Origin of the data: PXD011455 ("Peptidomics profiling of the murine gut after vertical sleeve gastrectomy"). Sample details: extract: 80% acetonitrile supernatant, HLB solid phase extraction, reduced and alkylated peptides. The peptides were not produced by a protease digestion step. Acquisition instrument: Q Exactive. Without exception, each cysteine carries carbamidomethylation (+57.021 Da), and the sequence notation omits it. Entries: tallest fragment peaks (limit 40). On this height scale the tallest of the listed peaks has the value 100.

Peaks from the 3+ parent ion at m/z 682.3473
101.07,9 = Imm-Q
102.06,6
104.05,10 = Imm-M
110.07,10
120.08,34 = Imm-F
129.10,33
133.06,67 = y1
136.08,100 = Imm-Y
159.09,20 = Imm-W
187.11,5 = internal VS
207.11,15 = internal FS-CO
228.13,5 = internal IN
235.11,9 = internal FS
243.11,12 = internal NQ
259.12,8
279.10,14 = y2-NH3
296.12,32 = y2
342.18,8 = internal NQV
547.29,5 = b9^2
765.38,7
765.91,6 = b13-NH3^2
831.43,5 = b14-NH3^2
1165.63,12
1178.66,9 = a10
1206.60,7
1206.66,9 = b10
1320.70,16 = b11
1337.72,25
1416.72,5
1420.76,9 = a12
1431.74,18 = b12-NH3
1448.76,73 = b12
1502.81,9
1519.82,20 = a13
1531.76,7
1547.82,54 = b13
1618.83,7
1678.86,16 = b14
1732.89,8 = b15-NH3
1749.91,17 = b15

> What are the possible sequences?
#1 TRVSKFSTWINQVMAYN | 0.99

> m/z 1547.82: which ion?
The ion at m/z 1547.82 is b13, corresponding to the first 13 residues (TRVSKFSTWINQV), charge 1+.